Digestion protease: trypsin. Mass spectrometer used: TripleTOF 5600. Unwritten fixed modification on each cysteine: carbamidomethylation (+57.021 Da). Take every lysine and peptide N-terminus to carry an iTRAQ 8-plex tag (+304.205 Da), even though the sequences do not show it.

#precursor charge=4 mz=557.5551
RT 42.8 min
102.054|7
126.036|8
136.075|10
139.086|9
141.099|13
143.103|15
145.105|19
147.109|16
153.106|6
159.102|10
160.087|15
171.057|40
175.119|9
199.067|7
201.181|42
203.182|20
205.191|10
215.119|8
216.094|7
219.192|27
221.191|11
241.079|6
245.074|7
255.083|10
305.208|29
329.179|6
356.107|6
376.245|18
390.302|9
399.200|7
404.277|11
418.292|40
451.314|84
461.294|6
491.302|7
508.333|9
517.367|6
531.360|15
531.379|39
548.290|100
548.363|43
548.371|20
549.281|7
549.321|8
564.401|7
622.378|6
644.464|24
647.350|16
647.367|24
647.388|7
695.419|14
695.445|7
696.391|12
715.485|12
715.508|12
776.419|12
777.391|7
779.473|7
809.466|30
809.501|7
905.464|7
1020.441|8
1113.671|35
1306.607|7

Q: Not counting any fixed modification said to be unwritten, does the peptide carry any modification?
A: No, none.

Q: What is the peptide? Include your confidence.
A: AGDVEEDASQLIFPK - 99%

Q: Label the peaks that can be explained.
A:
- Imm-E, 102.054
- int(SQL), 329.179
- b1, 376.245
- y1, 451.314
- b3, 548.290
- y2, 548.371
- b4, 647.367
- y3, 695.445
- b5, 776.419
- b6, 905.464
- b10, 1306.607

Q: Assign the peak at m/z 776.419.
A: m/z 776.419, ion b5, the first 5 residues (AGDVE), charge 1+.

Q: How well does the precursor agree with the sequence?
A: m/z (calc) = 557.5571; error = -3.6 ppm.

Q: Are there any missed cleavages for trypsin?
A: No missed cleavages.

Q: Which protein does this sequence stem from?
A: DNA-directed RNA polymerase II subunit RPB4 (Polr2d, Q9D7M8), residues 10 to 24.